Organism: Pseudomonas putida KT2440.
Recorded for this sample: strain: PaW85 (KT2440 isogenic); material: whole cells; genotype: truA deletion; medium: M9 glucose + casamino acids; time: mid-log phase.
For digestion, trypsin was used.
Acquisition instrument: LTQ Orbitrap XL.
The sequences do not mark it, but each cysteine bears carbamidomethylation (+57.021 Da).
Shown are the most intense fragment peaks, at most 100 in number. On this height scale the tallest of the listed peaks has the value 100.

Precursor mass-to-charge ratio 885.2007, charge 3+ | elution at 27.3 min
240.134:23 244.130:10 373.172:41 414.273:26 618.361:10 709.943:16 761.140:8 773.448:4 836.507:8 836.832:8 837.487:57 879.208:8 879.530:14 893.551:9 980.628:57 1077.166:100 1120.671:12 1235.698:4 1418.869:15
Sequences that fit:
1) TAAEKPAAKPAAKPAAAKPAAAKKPAVK	probable, 90%
Calculated mass: 2652.5803 Da; Error: -0.0 ppm; Bonds covered: 8 of 27; Protein match: Polyhydroxyalkanoate granule-associated protein GA2 (PP_5007, Q88D21); Location: 187-214; Organism: Pseudomonas putida; Order taken from the database: T1-A3, P6-K9, P10-K13, P14-A17, P19-K24, P25-K28
Peak annotations: 240.134 = int PAA; 244.130 = b3+; 373.172 = b4+; 414.273 = y4+; 618.361 = b13++; 709.943 = y15++; 773.448 = b17++; 836.507 = y18-NH3++; 837.487 = b18++; 879.208 = parent-H2O+++; 879.530 = parent-NH3+++; 893.551 = y19++; 980.628 = y10+; 1077.166 = y23++; 1120.671 = b24++; 1235.698 = b13+; 1418.869 = y15+